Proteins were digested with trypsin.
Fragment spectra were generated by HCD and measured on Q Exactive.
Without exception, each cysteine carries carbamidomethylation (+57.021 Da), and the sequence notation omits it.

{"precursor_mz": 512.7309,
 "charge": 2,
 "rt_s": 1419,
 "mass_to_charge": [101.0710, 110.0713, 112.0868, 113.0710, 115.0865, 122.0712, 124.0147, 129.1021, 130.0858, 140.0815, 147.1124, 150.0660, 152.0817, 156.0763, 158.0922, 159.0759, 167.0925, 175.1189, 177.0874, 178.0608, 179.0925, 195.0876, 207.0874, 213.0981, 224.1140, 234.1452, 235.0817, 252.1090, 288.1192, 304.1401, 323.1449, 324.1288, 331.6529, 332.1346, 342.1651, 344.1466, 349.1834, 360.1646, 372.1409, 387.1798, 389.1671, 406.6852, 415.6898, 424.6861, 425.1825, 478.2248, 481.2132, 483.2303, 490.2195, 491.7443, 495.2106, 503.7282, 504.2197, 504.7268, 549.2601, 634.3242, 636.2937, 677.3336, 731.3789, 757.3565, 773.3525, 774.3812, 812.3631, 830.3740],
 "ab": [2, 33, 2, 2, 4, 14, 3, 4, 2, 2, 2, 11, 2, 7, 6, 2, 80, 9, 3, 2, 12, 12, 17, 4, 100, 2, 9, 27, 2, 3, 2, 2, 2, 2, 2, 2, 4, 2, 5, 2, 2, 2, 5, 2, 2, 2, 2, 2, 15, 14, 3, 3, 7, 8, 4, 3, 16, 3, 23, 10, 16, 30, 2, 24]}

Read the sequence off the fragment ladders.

Taking the precursor at m/z 512.7309 with its charge of 2+, we get a neutral mass of 1023.447 Da.

y series, read from the C-terminus, beginning at water plus a proton (19.018):
y1 175.1189: +156.1011 = R
y3 349.1834: +174.0645 = a gap consistent with S + S
y4 478.2248: +129.0414 = E
y5 549.2601: +71.0353 = A
y6 636.2937: +87.0336 = S
y7 773.3525: +137.0588 = H
y8 830.3740: +57.0215 = G
Delta (MH+ - last y): 194.08 = tentatively G + H, order unknown

The b ladder begins at 1.007 (a proton) and is read from the N-terminus:
b2 195.0876: +194.0803 = tentatively G + H, order unknown
b3 252.1090: +57.0214 = G
b4 389.1671: +137.0581 = H

These singly charged ions give only part of the sequence: <gap 194.0803>GHSAE<gap 174.0645>R.

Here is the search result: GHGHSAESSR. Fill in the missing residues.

194.0803 Da is GH, whose residues add up to 194.080.
174.0645 Da is SS, whose residues add up to 174.064.
Whole peptide: calculated 1023.448 Da, measured 1023.447.

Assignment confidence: 99%
Fragment annotation:
- 110.0713: Imm-H
- 112.0868: Imm-R-NH3
- 158.0922: y1-NH3
- 159.0759: internal-SA
- 167.0925: a2
- 175.1189: y1
- 195.0876: b2
- 224.1140: a3
- 252.1090: b3
- 288.1192: internal-SAE
- 349.1834: y3
- 387.1798: y7 2+
- 389.1671: b4
- 406.6852: y8-H2O 2+
- 415.6898: y8 2+
- 478.2248: y4
- 503.7282: parent-H2O 2+
- 504.2197: parent-NH3 2+
- 549.2601: y5
- 636.2937: y6
- 773.3525: y7
- 812.3631: y8-H2O
- 830.3740: y8